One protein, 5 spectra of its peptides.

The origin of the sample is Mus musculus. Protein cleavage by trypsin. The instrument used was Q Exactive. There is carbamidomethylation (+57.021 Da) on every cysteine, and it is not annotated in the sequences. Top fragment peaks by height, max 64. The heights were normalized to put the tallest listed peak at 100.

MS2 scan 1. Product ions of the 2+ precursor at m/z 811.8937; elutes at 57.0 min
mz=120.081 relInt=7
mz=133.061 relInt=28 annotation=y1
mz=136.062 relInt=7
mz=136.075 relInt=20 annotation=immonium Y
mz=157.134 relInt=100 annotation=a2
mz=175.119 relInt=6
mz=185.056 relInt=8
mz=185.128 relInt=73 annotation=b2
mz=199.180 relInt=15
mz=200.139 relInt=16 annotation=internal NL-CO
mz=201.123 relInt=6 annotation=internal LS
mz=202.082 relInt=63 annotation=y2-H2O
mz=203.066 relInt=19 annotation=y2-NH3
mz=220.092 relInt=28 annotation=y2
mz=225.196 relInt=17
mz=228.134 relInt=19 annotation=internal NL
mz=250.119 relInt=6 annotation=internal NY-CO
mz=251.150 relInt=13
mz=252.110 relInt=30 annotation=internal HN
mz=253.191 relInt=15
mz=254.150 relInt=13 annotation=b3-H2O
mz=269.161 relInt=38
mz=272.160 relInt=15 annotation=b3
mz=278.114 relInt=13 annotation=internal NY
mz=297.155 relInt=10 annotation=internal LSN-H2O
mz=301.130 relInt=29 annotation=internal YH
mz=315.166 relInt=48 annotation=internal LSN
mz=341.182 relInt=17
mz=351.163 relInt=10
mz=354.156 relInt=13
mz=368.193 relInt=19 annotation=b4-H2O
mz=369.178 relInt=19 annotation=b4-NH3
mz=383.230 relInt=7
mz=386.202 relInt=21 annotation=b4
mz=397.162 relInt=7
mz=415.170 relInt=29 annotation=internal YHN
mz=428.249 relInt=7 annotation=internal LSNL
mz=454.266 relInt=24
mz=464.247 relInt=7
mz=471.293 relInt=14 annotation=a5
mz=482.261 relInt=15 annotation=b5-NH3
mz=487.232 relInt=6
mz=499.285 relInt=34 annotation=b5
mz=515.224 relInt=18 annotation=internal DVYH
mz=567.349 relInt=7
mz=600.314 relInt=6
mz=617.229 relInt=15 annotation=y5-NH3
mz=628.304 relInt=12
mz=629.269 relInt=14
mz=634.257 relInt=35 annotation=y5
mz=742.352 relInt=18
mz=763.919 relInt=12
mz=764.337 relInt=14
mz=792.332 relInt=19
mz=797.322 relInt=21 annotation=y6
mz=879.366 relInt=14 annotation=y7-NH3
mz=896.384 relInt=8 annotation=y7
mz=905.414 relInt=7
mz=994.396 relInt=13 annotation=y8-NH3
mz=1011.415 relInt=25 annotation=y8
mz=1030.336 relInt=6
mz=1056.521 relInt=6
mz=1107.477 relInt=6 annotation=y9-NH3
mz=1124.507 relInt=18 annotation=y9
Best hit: ALSNLIDVYHNYSN (almost certain)

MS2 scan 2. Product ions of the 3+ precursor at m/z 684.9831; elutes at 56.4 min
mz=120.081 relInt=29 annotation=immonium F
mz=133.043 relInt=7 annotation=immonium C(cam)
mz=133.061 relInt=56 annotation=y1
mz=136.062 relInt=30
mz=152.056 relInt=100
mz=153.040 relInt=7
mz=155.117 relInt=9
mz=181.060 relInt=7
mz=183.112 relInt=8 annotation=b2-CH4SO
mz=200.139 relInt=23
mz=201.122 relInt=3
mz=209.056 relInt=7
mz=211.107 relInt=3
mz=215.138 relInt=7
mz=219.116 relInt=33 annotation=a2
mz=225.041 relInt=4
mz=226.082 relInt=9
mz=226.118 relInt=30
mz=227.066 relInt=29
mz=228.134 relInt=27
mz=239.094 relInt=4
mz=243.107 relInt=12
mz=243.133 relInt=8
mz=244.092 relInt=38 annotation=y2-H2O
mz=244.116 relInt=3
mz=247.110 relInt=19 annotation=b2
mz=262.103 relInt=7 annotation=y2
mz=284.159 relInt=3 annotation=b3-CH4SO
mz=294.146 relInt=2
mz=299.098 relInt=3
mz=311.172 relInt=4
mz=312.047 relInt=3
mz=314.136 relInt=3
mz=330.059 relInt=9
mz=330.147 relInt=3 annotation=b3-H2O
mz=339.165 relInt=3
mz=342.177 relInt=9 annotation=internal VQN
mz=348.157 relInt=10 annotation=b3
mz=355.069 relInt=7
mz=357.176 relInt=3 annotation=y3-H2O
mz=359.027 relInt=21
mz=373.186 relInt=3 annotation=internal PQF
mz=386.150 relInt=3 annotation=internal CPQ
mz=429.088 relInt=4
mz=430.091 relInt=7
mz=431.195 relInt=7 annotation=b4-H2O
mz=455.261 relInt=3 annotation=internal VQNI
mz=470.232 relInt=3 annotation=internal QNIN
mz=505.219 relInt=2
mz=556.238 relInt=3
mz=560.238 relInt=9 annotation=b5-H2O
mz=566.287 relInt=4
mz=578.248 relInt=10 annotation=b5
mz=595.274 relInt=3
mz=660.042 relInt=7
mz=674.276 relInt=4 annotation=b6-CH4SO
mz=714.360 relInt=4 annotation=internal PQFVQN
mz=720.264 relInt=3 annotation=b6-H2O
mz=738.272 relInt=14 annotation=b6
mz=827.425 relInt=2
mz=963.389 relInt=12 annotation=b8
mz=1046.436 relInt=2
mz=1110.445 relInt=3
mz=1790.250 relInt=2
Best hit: M(ox)VTTECPQFVQNINIEN (almost certain)

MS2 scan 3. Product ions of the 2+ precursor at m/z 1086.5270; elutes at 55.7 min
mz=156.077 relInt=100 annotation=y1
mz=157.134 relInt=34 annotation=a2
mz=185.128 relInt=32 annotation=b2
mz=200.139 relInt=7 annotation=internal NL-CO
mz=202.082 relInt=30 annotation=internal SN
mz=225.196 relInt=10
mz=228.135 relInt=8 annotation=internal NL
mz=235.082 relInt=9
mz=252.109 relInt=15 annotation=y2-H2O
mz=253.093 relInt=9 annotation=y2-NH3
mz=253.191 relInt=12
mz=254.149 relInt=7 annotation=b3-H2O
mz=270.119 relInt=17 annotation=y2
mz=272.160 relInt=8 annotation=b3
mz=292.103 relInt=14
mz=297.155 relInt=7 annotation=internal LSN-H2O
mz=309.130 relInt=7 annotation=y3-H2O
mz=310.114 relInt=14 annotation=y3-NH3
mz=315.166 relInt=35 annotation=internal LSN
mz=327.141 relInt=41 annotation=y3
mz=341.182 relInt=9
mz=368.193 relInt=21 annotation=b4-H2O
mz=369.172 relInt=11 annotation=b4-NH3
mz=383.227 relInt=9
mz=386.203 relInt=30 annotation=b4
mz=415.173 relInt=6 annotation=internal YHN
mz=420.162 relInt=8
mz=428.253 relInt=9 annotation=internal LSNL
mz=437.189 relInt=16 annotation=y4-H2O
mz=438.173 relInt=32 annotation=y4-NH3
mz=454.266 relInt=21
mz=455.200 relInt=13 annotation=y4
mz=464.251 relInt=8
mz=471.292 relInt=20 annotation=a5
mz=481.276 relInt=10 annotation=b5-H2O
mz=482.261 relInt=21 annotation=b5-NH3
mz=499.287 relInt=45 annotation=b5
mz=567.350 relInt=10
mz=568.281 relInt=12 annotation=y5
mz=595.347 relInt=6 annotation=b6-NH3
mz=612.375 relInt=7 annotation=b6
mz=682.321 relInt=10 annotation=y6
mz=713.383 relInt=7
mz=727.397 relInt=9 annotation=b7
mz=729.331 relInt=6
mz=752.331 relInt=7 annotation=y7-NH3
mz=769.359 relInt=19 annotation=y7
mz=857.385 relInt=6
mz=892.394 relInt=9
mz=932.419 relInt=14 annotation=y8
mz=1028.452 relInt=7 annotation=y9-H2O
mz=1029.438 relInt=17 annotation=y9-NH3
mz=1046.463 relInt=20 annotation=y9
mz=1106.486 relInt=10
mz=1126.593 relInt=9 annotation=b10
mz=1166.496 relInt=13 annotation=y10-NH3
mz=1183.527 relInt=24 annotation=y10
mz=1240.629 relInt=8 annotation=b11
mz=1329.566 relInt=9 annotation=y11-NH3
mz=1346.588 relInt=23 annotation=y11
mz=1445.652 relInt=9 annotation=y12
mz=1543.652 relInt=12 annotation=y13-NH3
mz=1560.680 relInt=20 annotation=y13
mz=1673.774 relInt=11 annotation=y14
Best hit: ALSNLIDVYHNYSNIQGNH (almost certain)

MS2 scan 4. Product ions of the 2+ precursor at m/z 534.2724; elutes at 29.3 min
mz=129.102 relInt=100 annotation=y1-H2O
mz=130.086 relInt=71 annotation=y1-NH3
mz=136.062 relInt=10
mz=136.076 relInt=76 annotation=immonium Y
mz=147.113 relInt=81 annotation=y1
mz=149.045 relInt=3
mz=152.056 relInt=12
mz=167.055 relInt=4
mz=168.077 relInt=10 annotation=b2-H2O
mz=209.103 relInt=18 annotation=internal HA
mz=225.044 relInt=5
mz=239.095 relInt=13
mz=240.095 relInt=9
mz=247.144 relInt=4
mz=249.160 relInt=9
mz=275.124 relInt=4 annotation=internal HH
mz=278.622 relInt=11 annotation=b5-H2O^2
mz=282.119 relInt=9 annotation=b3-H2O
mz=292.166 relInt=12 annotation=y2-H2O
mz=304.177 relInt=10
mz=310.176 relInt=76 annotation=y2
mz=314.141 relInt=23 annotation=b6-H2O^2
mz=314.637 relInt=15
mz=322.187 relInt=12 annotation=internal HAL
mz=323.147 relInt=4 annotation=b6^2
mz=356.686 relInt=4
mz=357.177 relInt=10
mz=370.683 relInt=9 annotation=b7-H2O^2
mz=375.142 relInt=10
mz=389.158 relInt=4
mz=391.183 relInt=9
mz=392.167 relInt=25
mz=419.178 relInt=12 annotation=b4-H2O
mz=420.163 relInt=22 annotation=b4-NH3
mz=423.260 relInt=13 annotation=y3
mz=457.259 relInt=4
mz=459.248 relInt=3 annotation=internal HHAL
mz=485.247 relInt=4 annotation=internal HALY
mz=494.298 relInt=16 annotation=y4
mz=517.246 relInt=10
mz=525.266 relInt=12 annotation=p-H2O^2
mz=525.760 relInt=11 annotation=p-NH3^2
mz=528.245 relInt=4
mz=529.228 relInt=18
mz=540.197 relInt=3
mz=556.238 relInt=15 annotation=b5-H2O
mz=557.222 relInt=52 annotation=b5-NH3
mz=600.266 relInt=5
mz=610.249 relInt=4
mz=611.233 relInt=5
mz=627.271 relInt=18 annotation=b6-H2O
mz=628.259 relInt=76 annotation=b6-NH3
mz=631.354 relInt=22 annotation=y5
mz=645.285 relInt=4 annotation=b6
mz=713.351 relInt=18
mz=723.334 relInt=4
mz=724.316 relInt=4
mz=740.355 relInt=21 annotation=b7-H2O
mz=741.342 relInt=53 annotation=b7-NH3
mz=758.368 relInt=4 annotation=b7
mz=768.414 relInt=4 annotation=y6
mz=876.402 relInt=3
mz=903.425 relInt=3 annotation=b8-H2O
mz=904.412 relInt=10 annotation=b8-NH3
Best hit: QGNHHALYK (almost certain)

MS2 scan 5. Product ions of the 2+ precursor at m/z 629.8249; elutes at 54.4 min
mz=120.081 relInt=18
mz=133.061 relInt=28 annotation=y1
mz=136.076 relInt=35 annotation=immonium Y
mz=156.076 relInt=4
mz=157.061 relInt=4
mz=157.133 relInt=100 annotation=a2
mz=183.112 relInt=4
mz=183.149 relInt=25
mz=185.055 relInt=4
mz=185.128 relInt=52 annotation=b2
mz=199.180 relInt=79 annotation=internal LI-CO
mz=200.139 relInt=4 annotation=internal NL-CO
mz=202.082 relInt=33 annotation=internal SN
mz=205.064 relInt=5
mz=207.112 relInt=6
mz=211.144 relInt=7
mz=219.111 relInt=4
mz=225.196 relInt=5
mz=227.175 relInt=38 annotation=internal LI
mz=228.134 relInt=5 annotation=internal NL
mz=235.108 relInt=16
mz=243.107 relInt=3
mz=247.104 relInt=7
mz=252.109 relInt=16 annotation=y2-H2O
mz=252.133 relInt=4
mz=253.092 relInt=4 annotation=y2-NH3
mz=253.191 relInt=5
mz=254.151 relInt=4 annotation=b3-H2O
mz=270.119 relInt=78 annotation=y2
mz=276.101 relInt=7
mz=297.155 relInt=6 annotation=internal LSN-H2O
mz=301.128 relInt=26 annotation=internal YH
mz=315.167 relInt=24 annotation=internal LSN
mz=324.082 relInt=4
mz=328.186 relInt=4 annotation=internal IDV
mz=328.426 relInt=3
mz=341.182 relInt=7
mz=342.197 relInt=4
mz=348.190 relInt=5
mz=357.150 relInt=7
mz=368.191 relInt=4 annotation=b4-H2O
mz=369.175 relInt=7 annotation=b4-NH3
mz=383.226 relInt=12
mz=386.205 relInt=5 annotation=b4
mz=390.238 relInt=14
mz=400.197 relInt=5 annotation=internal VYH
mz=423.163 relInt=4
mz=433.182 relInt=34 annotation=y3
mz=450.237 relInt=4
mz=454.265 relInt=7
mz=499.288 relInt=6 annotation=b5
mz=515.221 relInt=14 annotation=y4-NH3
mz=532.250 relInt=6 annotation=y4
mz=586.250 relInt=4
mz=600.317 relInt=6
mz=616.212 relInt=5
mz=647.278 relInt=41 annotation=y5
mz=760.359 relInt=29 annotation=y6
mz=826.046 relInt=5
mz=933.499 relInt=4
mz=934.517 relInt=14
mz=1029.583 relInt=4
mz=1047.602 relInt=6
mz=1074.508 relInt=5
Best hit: ALSNLIDVYHN (almost certain)

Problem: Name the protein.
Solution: Protein S100-A8 (S100a8, P27005).

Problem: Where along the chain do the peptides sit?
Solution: ALSNLIDVYHN (8-18), ALSNLIDVYHNYSN (8-21), ALSNLIDVYHNYSNIQGNH (8-26), QGNHHALYK (23-31), MVTTECPQFVQNINIEN (37-53).

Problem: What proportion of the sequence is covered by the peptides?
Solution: Sequence coverage is 46% (41 of 89 residues).